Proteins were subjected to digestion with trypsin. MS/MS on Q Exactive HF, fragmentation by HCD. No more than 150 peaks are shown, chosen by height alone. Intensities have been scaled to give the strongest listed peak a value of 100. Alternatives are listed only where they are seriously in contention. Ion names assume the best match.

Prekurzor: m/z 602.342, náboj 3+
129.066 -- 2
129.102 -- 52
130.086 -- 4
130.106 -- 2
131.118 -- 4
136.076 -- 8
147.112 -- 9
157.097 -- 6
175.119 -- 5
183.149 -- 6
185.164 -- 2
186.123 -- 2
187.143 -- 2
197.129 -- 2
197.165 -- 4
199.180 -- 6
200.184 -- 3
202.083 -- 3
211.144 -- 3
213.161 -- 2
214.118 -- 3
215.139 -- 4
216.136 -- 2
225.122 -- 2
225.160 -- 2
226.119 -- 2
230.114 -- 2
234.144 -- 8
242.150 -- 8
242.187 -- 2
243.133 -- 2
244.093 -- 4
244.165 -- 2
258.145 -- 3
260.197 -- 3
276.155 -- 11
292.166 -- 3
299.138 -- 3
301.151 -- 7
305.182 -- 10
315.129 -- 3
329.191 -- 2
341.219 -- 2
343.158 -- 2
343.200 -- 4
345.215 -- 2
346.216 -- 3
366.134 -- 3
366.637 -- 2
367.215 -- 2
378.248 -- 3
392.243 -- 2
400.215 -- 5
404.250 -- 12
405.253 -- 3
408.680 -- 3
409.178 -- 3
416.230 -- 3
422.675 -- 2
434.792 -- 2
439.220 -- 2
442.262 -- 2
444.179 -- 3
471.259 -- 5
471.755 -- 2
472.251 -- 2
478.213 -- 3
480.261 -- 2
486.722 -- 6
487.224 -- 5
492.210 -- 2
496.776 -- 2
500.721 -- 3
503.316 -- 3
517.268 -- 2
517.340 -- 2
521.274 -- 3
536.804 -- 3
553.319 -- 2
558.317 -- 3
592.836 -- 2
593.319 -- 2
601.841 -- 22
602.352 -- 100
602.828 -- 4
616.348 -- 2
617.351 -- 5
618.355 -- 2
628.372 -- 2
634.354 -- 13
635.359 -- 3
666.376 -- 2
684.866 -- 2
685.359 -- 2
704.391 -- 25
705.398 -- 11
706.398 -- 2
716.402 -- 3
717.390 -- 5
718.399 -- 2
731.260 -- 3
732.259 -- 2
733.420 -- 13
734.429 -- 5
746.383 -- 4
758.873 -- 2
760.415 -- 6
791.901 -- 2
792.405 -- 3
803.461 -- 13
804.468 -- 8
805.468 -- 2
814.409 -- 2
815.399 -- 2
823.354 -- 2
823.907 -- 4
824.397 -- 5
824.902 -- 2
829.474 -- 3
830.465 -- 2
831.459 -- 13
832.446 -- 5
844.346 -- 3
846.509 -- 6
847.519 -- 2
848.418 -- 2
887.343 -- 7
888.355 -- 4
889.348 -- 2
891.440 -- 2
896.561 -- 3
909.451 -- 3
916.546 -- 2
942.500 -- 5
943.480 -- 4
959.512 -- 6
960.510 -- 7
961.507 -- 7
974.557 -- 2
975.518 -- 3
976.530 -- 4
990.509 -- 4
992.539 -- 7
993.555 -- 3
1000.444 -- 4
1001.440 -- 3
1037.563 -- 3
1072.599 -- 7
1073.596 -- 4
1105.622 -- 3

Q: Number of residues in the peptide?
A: It has 15 residues.

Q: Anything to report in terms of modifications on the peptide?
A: No, nothing to report.

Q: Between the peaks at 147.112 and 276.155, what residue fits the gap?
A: The gap equals 129.043 and corresponds to glutamate (E), which has a residue mass of 129.043.

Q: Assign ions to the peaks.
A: y1 +K = 147.112, y2 +E = 276.155, y3 +K = 404.250, y4 +I = 517.340, y6 +DQ = 760.415, y7 +A = 831.459, y7²⁺ = 416.230, y8 +Q = 959.512, y8²⁺ = 480.261, y9 +L = 1072.599, y9²⁺ = 536.804, b2 +KY = 292.166, b4 +TQ = 521.274, b5 +L = 634.354, b6 +V = 733.420, b6²⁺ = 367.215, b7 +L = 846.509, b8 +Q = 974.557, y1-H2O = 129.102, y1-NH3 = 130.086, y2-H2O = 258.145, y5-NH3 = 628.372, y8-NH3 = 942.500, y8-H2O²⁺ = 471.259, b5-H2O = 616.348, b6-NH3 = 716.402, b7-NH3 = 829.474, int QAD = 315.129, int QLV = 341.219, int TQLV = 442.262, imm Y = 136.076, y1-H2O 13C = 130.106, y3 13C = 405.253, b5 13C = 635.359, b6 13C = 734.429, b7 13C = 847.519, y8 13C = 960.510, y8 13C2 = 961.507, y9 13C = 1073.596

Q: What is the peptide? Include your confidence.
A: KYTQLVLQADQIKEK
Match probability: 99%
Probably mixed in: GVMM[+15.9949]SHNNLVSNVVASK, 3+, precursor 601.63. Ions: b2 = 157.097, y2 = 234.144, y3 = 305.182, y5 = 503.316, y7 = 704.391, y8 = 803.461, b8 = 887.343, y9 = 916.546